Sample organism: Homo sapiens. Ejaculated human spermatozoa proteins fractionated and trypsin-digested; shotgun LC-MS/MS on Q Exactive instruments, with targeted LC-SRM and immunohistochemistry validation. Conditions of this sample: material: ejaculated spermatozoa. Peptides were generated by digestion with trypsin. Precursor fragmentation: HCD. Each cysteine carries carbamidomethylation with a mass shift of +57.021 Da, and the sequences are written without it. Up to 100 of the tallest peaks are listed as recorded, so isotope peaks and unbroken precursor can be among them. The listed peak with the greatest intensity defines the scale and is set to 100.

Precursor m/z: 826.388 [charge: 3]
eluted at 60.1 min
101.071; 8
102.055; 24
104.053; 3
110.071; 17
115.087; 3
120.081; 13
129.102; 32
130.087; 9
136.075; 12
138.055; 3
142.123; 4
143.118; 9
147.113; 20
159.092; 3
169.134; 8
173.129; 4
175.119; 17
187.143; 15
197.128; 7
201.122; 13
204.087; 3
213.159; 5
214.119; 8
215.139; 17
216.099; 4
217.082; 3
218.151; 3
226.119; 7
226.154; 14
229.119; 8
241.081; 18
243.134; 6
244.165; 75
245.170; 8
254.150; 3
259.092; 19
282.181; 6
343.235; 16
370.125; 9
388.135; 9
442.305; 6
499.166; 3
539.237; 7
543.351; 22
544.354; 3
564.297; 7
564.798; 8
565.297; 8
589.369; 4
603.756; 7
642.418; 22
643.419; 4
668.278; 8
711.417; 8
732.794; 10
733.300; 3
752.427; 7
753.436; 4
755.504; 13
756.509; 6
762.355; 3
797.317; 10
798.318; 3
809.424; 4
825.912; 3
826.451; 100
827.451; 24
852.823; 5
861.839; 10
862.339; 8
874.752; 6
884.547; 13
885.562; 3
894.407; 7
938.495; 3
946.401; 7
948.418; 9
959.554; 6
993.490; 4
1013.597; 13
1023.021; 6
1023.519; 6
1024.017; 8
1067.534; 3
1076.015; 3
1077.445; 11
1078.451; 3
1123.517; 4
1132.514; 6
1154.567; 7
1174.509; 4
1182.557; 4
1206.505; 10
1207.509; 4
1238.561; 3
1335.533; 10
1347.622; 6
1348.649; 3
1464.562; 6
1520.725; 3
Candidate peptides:
#1 LTDM(ox)ERGEEEEEEELVTVVPK - high
Modified residues: oxidation on M4
Elemental formula: C103H169N25O43S
Intensity explained: 57%
Protein's organism: Homo sapiens
Observed mass: 2476.142 Da
Fragment assignments:
mz,ion
147.113,y1+
244.165,y2+
343.235,y3+
442.305,y4+
543.351,y5+
642.418,y6+
755.504,y7+
884.547,y8+
1013.597,y9+
1182.557,y20++
215.139,b2+
762.355,b6+
948.418,b8+
1077.445,b9+
539.237,b9++
1206.505,b10+
603.756,b10++
1335.533,b11+
668.278,b11++
1464.562,b12+
732.794,b12++
797.317,b13++
861.839,b14++
129.102,y1-H2O+
130.087,y1-NH3+
226.154,y2-H2O+
1123.517,y19-NH3++
197.128,b2-H2O+
852.823,b14-H2O++
187.143,a2+
173.129,int(VT-CO)
201.122,int(VT)
213.159,int(LV)
217.082,int(TD)
241.081,int(EE-H2O)
243.134,int(EL)
259.092,int(EE)
370.125,int(EEE-H2O)
388.135,int(EEE)
102.055,imm(E)
104.053,imm(M)
245.170,y2+ 13C
544.354,y5+ 13C
643.419,y6+ 13C
733.300,b12++ 13C
756.509,y7+ 13C
862.339,b14++ 13C
1078.451,b9+ 13C
1207.509,b10+ 13C